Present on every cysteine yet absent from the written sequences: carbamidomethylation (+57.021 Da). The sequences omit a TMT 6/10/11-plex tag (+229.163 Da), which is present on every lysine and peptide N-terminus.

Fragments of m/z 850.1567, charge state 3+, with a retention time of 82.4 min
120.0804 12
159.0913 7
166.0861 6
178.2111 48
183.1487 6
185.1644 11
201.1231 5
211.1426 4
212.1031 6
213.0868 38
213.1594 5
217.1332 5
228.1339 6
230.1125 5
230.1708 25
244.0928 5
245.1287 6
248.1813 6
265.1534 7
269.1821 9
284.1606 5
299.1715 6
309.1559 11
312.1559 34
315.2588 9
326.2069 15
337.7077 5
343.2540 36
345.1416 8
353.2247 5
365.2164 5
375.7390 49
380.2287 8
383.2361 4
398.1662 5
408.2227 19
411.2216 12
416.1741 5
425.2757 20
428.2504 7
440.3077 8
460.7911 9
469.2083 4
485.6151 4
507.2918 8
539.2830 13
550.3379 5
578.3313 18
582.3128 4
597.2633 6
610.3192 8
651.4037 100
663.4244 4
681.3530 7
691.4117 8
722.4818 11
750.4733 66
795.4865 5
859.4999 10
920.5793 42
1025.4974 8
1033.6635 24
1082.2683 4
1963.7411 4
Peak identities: 120.08 [immonium F] | 166.09 [y1] | 212.10 [internal-ATG-H2O] | 230.11 [internal-ATG] | 230.17 [tag ion] | 244.09 [internal-GAD] | 265.15 [y2] | 299.17 [internal-VQA] | 309.16 [internal-PPN] | 312.16 [internal-PDV] | 315.26 [a1] | 343.25 [b1] | 345.14 [internal-TGAD] | 408.22 [internal-PPNV] | 411.22 [internal-PDVV] | 440.31 [b2] | 507.29 [internal-PPNVV] | 539.28 [internal-PDVVQ] | 578.33 [internal-PPNVVA] | 610.32 [internal-PDVVQA] | 651.40 [b4] | 722.48 [a5] | 750.47 [b5] | 920.58 [b7] | 1033.66 [b8]
Suggested sequence: LPPNVVAIPDVVQAATGADILVF
ID confidence: 0.90
Share of listed intensity explained: 57%; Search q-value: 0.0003; Protein: Glycerol-3-phosphate dehydrogenase [NAD(+)], cytoplasmic (Gpd1, P13707); Residues: 69-91

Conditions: Sample: Mus musculus. Whole muscle lysed, acto-myosin removed by precipitation, trypsin digest, isobaric TMT labelling, pooled and fractionated by high pH reverse phase; nano UPLC C18 on Orbitrap with HCD and EThcD fragmentation. Enzymatic digestion was performed using trypsin. Tandem mass spectra were obtained on LTQ Orbitrap Elite by means of HCD fragmentation.